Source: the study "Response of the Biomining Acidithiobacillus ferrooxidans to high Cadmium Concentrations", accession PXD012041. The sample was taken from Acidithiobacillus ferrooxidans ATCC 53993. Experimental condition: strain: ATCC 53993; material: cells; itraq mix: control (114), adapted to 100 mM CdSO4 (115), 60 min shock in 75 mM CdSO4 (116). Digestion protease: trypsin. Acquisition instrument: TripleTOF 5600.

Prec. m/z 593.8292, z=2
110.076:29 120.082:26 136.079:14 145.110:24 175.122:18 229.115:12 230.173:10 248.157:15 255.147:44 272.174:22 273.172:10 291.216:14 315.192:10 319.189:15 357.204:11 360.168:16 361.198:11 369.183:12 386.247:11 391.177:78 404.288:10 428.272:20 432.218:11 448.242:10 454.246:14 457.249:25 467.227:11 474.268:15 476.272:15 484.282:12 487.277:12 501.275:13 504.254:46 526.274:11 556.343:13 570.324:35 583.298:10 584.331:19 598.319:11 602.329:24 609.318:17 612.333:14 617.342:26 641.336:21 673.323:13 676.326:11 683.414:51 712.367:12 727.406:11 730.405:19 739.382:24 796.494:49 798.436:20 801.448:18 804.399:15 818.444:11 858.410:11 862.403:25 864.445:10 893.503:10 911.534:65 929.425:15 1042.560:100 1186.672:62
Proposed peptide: (+144.10)-MDILLANPR (near certain, 99%)
Precursor error: -18.8 ppm; Explained intensity: 45%; Cleavages seen: 8 of 8; Protein match: 4-hydroxy-3-methylbut-2-enyl diphosphate reductase (ispH, B5ERJ7); Position in protein: 1-9; Protein's organism: Acidithiobacillus ferrooxidans; Measured neutral mass: 1185.644 Da; Order taken from the database: none
Assigned peaks:
175.122	y1
272.174	y2
457.249	y4
570.324	y5
683.414	y6
796.494	y7
911.534	y8
391.177	b2
504.254	b3
617.342	b4
801.448	b6
255.147	y2-NH3
369.183	y3-NH3
893.503	y8-H2O
248.157	a1
476.272	a3
1186.672	precursor
145.110	tag ion